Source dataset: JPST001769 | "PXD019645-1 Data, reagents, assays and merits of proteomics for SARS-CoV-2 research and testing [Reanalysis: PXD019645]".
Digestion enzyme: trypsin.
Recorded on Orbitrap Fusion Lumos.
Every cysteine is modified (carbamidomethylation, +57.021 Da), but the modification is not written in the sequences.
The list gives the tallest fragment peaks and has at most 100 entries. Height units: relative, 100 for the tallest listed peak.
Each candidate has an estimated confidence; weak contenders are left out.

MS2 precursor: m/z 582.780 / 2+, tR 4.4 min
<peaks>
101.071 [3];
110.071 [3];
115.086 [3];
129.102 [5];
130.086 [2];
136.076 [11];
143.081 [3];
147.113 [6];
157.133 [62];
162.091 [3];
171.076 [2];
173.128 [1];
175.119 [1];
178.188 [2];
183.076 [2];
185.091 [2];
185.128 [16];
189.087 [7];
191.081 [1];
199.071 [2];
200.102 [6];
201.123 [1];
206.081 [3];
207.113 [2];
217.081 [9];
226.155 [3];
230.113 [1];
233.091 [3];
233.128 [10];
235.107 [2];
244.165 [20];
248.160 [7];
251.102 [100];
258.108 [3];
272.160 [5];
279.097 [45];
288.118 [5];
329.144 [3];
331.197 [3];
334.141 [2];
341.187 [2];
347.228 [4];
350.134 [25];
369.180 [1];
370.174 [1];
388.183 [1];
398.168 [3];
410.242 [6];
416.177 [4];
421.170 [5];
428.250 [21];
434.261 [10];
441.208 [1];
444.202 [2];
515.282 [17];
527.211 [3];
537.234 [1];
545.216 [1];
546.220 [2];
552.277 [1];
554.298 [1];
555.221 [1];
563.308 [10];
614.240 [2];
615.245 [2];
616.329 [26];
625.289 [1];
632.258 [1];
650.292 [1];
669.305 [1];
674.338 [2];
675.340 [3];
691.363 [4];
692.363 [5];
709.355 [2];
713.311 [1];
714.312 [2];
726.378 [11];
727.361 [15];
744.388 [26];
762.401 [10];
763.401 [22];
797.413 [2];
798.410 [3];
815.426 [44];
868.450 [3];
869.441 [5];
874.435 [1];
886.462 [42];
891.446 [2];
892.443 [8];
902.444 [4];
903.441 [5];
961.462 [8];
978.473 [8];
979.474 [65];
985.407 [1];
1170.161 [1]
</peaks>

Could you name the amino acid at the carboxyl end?
K = lysine.

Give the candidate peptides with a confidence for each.
DYAAQTSPSPK (99%)

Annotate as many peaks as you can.
101.071 imm(Q), 115.086 int(AA-CO), 129.102 y1-H2O, 130.086 y1-NH3, 136.076 imm(Y), 143.081 int(AA), 147.113 y1, 171.076 int(TS-H2O), 185.091 int(SP), 189.087 int(TS), 200.102 int(AQ), 207.113 int(YA-CO), 226.155 y2-H2O, 230.113 int(QT), 235.107 int(YA), 244.165 y2, 251.102 a2, 279.097 b2, 331.197 y3, 350.134 b3, 388.183 int(AQTS), 410.242 y4-H2O, 421.170 b4, 428.250 y4, 515.282 y5, 616.329 y6, 726.378 y7-H2O, 727.361 y7-NH3, 744.388 y7, 797.413 y8-H2O, 815.426 y8, 868.450 y9-H2O, 869.441 y9-NH3, 886.462 y9

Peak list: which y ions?
y1, y2, y3, y4, y5, y6, y7, y8 and y9.

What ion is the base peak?
m/z: 251.102 | Ion: a2 | Description: the first 2 residues (DY), charge 1+, minus CO